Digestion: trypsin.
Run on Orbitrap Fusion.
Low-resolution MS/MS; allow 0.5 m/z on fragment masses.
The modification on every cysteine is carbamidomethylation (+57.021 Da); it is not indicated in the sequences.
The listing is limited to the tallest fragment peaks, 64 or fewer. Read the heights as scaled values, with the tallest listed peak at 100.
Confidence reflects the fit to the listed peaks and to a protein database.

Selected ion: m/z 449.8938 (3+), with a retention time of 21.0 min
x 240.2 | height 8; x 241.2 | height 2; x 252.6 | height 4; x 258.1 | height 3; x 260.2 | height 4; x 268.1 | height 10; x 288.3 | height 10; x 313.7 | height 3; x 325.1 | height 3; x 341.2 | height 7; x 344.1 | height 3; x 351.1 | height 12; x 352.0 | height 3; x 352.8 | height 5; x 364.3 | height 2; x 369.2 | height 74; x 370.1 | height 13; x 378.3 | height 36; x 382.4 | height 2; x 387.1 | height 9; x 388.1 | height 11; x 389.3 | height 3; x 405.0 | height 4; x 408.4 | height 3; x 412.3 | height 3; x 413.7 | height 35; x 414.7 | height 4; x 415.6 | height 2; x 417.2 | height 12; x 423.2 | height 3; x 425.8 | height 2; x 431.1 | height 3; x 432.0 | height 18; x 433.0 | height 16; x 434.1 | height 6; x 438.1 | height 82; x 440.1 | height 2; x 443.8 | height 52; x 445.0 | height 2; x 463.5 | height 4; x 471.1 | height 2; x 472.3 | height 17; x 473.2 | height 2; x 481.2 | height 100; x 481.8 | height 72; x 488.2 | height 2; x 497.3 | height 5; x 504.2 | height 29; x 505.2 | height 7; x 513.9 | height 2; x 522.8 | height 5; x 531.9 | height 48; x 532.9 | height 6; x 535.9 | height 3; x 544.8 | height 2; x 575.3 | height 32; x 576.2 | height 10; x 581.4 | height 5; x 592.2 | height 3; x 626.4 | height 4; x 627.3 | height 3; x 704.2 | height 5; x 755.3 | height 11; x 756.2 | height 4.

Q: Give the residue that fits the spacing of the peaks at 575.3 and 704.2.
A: The residue mass of glutamate (E) is 129.0, which matches the gap of 128.9.

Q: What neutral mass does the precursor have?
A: Result 1346.660 Da; calc: (m/z − 1.00728) × 3.

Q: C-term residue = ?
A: K, that is, lysine.

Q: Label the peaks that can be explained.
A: y2 at 260.2, b3-H2O at 268.1, y5++ at 288.3, b4-H2O at 369.2, b4-H2O 13C at 370.1, b7-H2O++ at 378.3, b4 or b7++ at 387.1, y10+++ at 388.1, b8-H2O++ at 413.7, y7++ at 417.2, parent-H2O+++ at 443.8, y8++ at 481.2, y4 at 504.2, y4 13C at 505.2, y9++ at 531.9, y5 at 575.3, y5 13C at 576.2, y6 at 704.2, b7-H2O at 755.3, b7-H2O 13C at 756.2

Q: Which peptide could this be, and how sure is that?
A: EGVTKEEADEIK (prob. 99%)

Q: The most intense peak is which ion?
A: Peak m/z 481.2 -> y8++: the last 8 residues (KEEADEIK), charge 2+.

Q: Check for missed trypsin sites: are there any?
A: missed=1; after K5.